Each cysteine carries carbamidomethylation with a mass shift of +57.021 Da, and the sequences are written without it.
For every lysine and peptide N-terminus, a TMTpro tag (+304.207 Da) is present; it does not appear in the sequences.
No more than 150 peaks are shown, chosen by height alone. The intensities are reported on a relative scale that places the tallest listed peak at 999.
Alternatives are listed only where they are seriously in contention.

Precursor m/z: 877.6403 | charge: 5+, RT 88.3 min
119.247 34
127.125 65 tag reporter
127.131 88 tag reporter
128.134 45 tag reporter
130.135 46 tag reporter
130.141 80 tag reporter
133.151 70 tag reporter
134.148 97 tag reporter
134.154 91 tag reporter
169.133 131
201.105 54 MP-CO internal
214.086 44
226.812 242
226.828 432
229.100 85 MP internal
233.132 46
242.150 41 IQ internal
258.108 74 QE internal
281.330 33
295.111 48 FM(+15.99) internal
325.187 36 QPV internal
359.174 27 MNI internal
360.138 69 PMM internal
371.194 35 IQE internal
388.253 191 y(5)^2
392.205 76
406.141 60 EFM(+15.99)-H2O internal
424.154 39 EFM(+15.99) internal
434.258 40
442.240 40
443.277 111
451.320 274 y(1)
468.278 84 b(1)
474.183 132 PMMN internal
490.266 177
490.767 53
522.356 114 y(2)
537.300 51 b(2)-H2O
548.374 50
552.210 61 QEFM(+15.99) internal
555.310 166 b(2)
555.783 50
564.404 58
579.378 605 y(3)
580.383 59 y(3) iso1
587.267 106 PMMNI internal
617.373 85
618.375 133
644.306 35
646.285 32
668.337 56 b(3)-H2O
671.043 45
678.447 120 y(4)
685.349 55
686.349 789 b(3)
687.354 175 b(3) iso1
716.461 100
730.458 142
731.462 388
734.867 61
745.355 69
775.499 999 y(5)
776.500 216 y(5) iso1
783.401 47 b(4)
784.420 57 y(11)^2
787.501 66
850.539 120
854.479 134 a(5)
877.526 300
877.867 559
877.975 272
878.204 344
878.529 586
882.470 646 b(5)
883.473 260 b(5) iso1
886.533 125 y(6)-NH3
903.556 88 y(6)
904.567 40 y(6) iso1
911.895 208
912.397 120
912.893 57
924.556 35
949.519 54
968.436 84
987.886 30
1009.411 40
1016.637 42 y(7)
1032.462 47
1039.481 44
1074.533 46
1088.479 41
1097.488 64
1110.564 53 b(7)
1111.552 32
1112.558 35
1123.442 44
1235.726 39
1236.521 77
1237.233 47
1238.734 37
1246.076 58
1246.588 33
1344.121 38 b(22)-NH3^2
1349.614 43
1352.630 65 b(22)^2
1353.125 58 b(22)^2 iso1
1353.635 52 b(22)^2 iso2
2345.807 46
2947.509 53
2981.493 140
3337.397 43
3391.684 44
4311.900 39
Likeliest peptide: YSMPVPMMNIINGGEHADNNVDIQEFM(+15.99)IQPVGAK
Match confidence: fairly confident, 90%
Next best: none
Molecular formula: C179[13C]14H305N45[15N]4O58S4
Error: -0.1 ppm
Share of listed intensity explained: 51%
Backbone bonds with an ion: 15 of 33
Measured neutral mass: 4383.165 Da
Stretches of unproven order: P6-M7, M8-D22, Q24-M27

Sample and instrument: The digesting enzyme was trypsin. Acquisition instrument: Orbitrap Fusion Lumos.